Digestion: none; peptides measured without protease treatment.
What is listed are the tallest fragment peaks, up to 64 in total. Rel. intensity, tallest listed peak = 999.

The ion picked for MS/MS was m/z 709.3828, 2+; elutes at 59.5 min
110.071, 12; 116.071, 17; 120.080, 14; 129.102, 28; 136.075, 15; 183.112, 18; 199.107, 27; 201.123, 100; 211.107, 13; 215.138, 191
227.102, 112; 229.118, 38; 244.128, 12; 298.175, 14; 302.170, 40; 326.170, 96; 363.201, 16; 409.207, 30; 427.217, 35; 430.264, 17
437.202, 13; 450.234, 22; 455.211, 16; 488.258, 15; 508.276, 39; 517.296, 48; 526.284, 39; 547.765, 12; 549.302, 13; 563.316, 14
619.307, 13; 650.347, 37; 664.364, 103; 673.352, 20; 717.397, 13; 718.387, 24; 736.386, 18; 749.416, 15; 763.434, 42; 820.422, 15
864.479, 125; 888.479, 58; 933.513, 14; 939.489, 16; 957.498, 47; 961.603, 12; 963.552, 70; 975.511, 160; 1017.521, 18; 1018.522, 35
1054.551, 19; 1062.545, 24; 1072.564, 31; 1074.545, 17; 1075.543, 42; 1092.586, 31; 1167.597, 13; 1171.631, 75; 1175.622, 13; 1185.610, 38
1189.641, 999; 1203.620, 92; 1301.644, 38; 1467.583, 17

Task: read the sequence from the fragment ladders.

A neutral mass of 1416.751 Da follows from the precursor at m/z 709.3828 with charge 2+.

y series | from C-terminus | start H2O + H+ (19.018):
y2 215.138: +196.120 = maybe P + V; order not shown
y3 302.170: +87.032 = S
y4 430.264: +128.094 = K
y5 517.296: +87.032 = S
y6 664.364: +147.068 = F
y7 763.434: +99.070 = V
y8 864.479: +101.045 = T
y9 963.552: +99.073 = V
y10 1092.586: +129.034 = E
y11 1189.641: +97.055 = P
From the final y ion to the whole peptide (MH+): 228.12 = maybe D + L/I, or E + V; order not shown

From a start of one proton (1.007), the b ions read from the N-terminal end:
b2 229.118: +228.111 = maybe D + L/I, or E + V, or M + P; order not shown
b3 326.170: +97.052 = P
b4 455.211: +129.041 = E
b? 1203.620: +748.409 = an open gap
The last b ion falls 196.13 short of MH+ minus water, which corresponds to maybe P + V; order not shown

Putting the steps together: [gap 228.111]PEVTVFSKS[gap 196.120]. This is not a full sequence.

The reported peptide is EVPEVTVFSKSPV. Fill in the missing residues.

228.111 = EV (calculated 228.111)
196.120 = PV (calculated 196.121)
Whole peptide: calculated 1416.750 Da, measured 1416.751.

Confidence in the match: confident
Explained peaks:
215.138 y(2)
302.170 y(3)
430.264 y(4)
517.296 y(5)
664.364 y(6)
763.434 y(7)
864.479 y(8)
963.552 y(9)
1092.586 y(10)
1189.641 y(11)
229.118 b(2)
326.170 b(3)
455.211 b(4)
1203.620 b(11)
1171.631 y(11)-H2O
211.107 b(2)-H2O
437.202 b(4)-H2O
736.386 b(7)-H2O
1185.610 b(11)-H2O
201.123 a(2)
298.175 a(3)
427.217 a(4)
1175.622 a(11)
199.107 internal PE-CO
227.102 internal PE
363.201 internal FSK
450.234 internal FSKS
526.284 internal PEVTV
673.352 internal PEVTVF
120.080 immonium F